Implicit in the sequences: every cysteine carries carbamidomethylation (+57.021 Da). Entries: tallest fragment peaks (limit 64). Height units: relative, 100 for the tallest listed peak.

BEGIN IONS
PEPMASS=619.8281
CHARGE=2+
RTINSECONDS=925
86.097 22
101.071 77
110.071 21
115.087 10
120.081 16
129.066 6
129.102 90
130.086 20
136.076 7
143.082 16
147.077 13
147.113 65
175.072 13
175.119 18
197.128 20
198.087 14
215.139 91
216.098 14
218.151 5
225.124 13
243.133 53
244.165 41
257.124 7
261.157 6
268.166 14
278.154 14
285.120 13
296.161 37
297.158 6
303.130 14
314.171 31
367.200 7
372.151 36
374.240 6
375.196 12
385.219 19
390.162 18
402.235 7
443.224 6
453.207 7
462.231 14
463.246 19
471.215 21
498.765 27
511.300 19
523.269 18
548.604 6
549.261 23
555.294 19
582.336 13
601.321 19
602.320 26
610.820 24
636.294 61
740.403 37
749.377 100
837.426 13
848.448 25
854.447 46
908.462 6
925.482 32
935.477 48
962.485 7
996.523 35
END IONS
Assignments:
  147.113 y1
  374.240 y3
  511.300 y4
  582.336 y5
  740.403 y7
  854.447 y8
  925.482 y9
  463.246 y9^2
  996.523 y10
  498.765 y10^2
  243.133 b2
  314.171 b3
  129.102 y1-H2O
  130.086 y1-NH3
  837.426 y8-NH3
  908.462 y9-NH3
  225.124 b2-H2O
  296.161 b3-H2O
  367.200 b4-H2O
  215.139 a2
  610.820 precursor-H2O^2
  115.087 int. AA-CO
  143.082 int. AA
  257.124 int. AAN
  86.097 imm L/I
  110.071 imm H
Best hit: ELAANGTAHNIK
Confidence in the match: 99%
Mods: none
Monoisotopic mass: 1237.6415 Da
Mass error: +0.1 ppm
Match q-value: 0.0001
Measured neutral mass: 1237.642 Da
Order not shown by the fragments: E1-L2, G6-T7, N10-I11

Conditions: Digestion was done with trypsin.